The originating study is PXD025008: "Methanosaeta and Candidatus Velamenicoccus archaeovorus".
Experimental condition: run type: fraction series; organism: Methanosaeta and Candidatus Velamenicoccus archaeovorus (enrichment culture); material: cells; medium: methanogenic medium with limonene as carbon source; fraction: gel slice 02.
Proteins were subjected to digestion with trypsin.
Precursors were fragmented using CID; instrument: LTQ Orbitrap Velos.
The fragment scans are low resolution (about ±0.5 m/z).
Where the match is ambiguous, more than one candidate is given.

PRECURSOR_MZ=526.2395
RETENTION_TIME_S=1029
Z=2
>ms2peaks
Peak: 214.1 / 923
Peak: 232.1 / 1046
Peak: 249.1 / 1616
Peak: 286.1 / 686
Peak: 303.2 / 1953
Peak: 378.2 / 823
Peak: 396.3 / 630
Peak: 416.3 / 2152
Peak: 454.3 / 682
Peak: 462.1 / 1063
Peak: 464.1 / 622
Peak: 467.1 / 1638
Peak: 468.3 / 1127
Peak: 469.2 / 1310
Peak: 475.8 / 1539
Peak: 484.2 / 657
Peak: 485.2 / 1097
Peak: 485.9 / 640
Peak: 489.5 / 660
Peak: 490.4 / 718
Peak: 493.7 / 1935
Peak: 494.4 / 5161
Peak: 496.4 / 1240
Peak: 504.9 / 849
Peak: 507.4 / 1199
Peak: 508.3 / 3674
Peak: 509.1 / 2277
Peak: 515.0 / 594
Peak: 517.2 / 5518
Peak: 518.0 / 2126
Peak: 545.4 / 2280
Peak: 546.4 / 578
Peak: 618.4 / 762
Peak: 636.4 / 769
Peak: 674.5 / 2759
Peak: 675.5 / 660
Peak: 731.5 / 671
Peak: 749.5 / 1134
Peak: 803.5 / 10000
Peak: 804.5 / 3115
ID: TM[+15.9949]EEEIAGR
ID confidence: 99%
Modifications: oxidation on M2 | Formula: C41H70N12O18S | Calculated mass: 1050.4652 Da | Error: -0.7 ppm | Share of listed intensity explained: 58% | Bond coverage: 7 of 8 | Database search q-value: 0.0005 | Observed mass: 1050.464 Da
Peaks accounted for: 214.1 (y2-18); 232.1 (y2); 249.1 (b2); 286.1 (y3-17); 303.2 (y3); 378.2 (b3); 416.3 (y4); 475.8 (y8^2+); 507.4 (b4); 517.2 (p-18^2+); 545.4 (y5); 546.4 (y5 isotope); 618.4 (b5-18); 636.4 (b5); 674.5 (y6); 675.5 (y6 isotope); 731.5 (b6-18); 749.5 (b6); 803.5 (y7); 804.5 (y7 isotope)